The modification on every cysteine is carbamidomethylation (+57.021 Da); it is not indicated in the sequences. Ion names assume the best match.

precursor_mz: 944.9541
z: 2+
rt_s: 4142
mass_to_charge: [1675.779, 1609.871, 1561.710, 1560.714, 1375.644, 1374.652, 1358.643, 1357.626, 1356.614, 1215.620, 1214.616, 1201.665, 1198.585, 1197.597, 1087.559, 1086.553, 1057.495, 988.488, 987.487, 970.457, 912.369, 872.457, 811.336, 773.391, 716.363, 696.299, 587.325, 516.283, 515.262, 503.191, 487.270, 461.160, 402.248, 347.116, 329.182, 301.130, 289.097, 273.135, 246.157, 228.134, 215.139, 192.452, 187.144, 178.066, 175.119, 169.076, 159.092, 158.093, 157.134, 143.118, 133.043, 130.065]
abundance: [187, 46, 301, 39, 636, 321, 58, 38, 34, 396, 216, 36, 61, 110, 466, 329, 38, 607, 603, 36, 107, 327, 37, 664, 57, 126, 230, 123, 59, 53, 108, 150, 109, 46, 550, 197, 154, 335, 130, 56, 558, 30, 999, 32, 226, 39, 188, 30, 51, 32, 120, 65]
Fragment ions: 175.119 [y1], 402.248 [y4], 516.283 [y5], 587.325 [y6], 716.363 [y7], 773.391 [y8], 872.457 [y9], 987.487 [y10], 1086.553 [y11], 1214.616 [y12], 1374.652 [y13], 1560.714 [y14], 215.139 [b2], 329.182 [b3], 515.262 [b4], 158.093 [y1-NH3], 970.457 [y10-NH3], 1197.597 [y12-NH3], 1357.626 [y13-NH3], 187.144 [a2], 487.270 [a4], 228.134 [internal IN], 273.135 [internal NW-CO], 289.097 [internal CQ], 301.130 [internal NW], 347.116 [internal WC], 461.160 [internal NWC], 503.191 [internal CQVD], 133.043 [imm C(cam)], 159.092 [imm W], 988.488 [y10 iso1]
Call: TINWCQVDVGEANGGIR (confidence 99%)
Mods: only the fixed ones; Calculated monoisotopic mass: 1887.8897 Da; Neutral mass: 1887.894 Da; Residues whose order the peaks leave open: T1-I2, G14-I16

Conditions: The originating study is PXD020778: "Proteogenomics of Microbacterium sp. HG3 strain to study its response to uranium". The sample was sourced from Microbacterium sp. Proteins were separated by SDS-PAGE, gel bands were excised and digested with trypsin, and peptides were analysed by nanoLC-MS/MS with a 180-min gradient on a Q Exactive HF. The sample: strain: HG3. Digestion: trypsin. The mass spectrometer used for acquisition was Q Exactive HF.